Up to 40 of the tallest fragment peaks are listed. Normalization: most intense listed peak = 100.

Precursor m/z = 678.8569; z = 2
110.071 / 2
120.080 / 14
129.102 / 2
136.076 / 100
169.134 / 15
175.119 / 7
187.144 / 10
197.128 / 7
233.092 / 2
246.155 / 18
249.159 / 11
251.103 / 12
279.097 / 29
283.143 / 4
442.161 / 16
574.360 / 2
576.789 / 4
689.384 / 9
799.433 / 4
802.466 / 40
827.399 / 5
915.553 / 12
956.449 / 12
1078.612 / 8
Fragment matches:
y1-18	129.102
imm Y	136.076
a2	251.103
b2	279.097
b3	442.161
y5	574.360
y6	689.384
y7	802.466
y8	915.553
y9	1078.612
Proposed peptide: YDYILDNLSLK (confidence 75%) / YDYIIDNLSLK (confidence 25%)
Measured neutral mass: 1355.699 Da

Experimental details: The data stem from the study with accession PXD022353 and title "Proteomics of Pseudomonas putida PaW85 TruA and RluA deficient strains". This one is from Pseudomonas putida KT2440. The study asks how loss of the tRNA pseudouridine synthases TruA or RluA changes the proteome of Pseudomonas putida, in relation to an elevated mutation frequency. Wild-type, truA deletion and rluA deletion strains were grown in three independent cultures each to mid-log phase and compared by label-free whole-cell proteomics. Recorded for this sample: strain: PaW85 (KT2440 isogenic); material: whole cells; genotype: wild type; medium: M9 glucose + casamino acids; time: mid-log phase. Protease for the digest: trypsin. MS instrument: LTQ Orbitrap XL.